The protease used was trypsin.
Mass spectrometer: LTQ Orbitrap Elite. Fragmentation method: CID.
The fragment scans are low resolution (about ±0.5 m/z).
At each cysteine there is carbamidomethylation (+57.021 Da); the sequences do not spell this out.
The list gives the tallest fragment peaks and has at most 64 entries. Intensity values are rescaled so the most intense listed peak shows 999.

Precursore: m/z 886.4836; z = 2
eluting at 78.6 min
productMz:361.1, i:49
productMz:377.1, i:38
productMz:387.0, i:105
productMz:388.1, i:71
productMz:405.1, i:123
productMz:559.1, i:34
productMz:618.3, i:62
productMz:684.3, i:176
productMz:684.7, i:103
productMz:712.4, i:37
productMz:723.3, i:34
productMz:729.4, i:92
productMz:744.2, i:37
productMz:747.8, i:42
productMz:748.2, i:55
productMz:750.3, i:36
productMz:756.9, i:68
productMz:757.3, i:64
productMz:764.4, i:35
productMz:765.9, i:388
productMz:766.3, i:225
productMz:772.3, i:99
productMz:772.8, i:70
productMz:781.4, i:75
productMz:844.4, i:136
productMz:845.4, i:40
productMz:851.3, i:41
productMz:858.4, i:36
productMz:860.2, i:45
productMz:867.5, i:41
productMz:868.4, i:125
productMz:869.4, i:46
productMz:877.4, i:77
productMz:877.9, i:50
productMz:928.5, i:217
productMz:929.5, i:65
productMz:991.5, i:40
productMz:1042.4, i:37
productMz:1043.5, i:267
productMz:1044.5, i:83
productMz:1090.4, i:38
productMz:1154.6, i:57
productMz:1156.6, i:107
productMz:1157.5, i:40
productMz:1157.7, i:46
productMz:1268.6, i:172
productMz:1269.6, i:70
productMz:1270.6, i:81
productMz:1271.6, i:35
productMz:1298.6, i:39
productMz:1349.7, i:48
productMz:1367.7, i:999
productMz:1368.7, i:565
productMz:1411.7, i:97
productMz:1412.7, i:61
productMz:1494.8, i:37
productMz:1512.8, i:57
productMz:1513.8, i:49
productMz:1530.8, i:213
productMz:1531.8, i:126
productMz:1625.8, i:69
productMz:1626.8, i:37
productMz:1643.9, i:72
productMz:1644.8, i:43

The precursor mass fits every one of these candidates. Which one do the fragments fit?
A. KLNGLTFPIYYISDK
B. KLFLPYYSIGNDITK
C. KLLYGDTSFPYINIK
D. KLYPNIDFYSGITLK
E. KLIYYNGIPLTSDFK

(D)

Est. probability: 99%
Fragment ions: 361.1 is y3, 618.3 is y6, 781.4 is y7, 928.5 is y8, 1043.5 is y9, 1156.6 is y10, 1270.6 is y11, 1367.7 is y12, 684.3 is y12++, 1530.8 is y13, 765.9 is y13++, 1643.9 is y14, 405.1 is b3, 729.4 is b6, 844.4 is b7, 991.5 is b8, 1154.6 is b9, 1298.6 is b11, 1411.7 is b12, 764.4 is y7-NH3, 1349.7 is y12-H2O, 712.4 is b6-NH3, 1494.8 is b13-H2O, 845.4 is b7 M+1, 929.5 is y8 M+1, 1044.5 is y9 M+1, 1157.5 is y10 M+1, 1271.6 is y11 M+1, 1368.7 is y12 M+1, 1412.7 is b12 M+1, 1531.8 is y13 M+1, 1644.8 is y14 M+1